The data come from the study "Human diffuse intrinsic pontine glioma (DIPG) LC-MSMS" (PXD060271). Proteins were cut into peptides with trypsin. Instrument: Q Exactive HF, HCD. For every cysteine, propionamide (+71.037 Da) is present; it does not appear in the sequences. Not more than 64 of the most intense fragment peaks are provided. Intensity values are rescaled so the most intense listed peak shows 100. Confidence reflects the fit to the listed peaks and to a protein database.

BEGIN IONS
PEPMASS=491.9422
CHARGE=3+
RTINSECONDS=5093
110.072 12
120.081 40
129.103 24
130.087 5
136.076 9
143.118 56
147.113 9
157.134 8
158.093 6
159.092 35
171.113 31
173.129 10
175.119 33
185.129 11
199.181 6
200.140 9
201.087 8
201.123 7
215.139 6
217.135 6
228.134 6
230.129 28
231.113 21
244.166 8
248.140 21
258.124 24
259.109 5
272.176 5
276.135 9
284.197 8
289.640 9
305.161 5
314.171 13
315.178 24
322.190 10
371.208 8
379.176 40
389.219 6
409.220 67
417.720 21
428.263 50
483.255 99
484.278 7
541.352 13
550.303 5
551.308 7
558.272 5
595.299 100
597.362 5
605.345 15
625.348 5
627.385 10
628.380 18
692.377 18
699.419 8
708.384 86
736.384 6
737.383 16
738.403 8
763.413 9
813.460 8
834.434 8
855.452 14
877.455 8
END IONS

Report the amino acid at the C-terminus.
R, arginine.

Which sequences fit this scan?
AVLAELNASLLGM[Oxidation]R
ID confidence: 0.99

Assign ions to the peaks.
143.118 [a2] | 158.093 [y1-NH3] | 171.113 [b2] | 175.119 [y1] | 284.197 [b3] | 315.178 [y3-CH4SO] | 379.176 [y3] | 428.263 [y4-CH4SO] | 484.278 [b5] | 597.362 [b6] | 605.345 [y5] | 628.380 [y6-CH4SO] | 692.377 [y6] | 699.419 [y7-CH4SO] | 763.413 [y7] | 813.460 [y8-CH4SO] | 877.455 [y8]